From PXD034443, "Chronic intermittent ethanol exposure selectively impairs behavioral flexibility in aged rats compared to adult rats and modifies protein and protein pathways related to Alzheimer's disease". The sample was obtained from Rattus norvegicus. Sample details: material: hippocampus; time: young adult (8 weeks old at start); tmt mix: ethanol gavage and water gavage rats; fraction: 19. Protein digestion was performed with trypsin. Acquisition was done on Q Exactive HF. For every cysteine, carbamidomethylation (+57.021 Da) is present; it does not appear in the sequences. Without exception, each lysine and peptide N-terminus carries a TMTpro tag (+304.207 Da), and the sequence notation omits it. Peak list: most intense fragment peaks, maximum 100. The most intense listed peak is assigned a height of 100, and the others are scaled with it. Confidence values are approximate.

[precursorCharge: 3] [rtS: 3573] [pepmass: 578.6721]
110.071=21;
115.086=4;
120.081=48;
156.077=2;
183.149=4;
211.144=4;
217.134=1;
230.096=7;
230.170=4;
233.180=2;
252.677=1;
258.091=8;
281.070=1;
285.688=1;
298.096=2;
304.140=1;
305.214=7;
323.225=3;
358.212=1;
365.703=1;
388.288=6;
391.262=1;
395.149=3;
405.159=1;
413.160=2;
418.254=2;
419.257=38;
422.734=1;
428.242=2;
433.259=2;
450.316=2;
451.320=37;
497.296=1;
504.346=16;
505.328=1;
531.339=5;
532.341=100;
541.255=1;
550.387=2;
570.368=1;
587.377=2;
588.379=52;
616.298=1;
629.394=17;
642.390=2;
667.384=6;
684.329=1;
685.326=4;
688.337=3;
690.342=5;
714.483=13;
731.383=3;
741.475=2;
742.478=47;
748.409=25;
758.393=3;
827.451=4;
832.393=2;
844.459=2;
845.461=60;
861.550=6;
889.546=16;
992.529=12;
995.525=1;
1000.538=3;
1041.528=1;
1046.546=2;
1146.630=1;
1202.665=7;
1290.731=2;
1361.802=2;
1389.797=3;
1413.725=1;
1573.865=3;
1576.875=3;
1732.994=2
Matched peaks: immonium H 110.071; immonium F 120.081; internal-IP-CO 183.149; internal-IP 211.144; internal-PC-CO 230.096; internal-PC 258.091; internal-CH 298.096; intact tag 305.214; internal-PIF 358.212; a1 391.262; internal-PCH 395.149; internal-FPC 405.159; b1 419.257; y1 451.320; a2 504.346; b2 532.341; y2-H2O 570.368; y2 588.379; b3 629.394; a4 714.483; y3-NH3 731.383; b4 742.478; y3 748.409; y4-H2O 827.451; y4 845.461; a5 861.550; b5 889.546; y5 992.529; b7 1146.630; y7 1202.665
Leading candidate: NIPIFPCHK
Confidence: 0.99
Modifications: only the fixed ones | Formula: C68[13C]14H130N16[15N]4O18S | Theoretical neutral mass: 1732.9944 Da | Precursor error: +0.1 ppm | Bond coverage: 8 of 8 | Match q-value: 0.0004 | Protein match: Regulator of G-protein signaling 7 (Rgs7, P49803) | Precursor neutral mass: 1732.994 Da | Residues whose order the peaks leave open: none